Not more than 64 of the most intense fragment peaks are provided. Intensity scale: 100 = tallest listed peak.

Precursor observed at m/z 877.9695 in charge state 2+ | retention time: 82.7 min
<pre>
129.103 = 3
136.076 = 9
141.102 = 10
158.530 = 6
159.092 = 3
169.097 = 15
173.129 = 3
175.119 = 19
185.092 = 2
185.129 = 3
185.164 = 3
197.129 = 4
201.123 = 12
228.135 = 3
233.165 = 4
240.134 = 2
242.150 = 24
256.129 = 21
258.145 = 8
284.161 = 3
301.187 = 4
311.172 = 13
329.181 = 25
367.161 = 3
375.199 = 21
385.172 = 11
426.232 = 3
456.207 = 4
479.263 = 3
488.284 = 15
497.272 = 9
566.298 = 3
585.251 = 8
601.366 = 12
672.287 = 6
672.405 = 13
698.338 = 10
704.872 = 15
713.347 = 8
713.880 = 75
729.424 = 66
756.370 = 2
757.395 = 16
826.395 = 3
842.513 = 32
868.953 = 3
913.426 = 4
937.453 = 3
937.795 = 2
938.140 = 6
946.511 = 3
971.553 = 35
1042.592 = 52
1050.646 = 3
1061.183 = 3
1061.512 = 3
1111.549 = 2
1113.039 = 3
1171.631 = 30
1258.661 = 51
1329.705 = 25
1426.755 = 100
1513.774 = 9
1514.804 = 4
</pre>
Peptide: AGLSPASEAELGALIAER
Probability correct: 99%
Formula: C75H127N21O27
Monoisotopic mass: 1753.9210 Da
Mass error: +1.9 ppm
Explained intensity: 89%
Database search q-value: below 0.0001
From protein: FAD linked oxidase domain protein (Pden_4398, A1BAB8)
Position in protein: 9-26
Explained peaks: 141.102 [internal PA-28], 169.097 [internal PA], 173.129 [internal LS-28], 175.119 [y1], 185.092 [internal SP], 185.129 [internal AL], 201.123 [internal LS], 240.134 [internal GLS-18], 242.150 [b3], 256.129 [internal SPA], 258.145 [internal GLS], 301.187 [a4], 311.172 [b4-18], 329.181 [b4], 375.199 [y3], 385.172 [internal PASE], 426.232 [b5], 456.207 [internal PASEA], 479.263 [b6-18], 488.284 [y4], 497.272 [b6], 566.298 [b7-18], 585.251 [internal PASEAE], 601.366 [y5], 672.405 [y6], 704.872 [y14-18^2], 713.347 [b8], 713.880 [y14^2], 729.424 [y7], 757.395 [y15^2], 842.513 [y8], 913.426 [b10], 971.553 [y9], 1042.592 [y10], 1171.631 [y11], 1258.661 [y12], 1329.705 [y13], 1426.755 [y14], 1513.774 [y15]

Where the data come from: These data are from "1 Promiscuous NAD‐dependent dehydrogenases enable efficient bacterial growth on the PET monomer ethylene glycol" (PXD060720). In terms of species, the sample is from Paracoccus denitrificans SD1. Experimental condition: material: cells. The digest was prepared with trypsin. Instrument used: Orbitrap Exploris 480. Fragmentation used: HCD.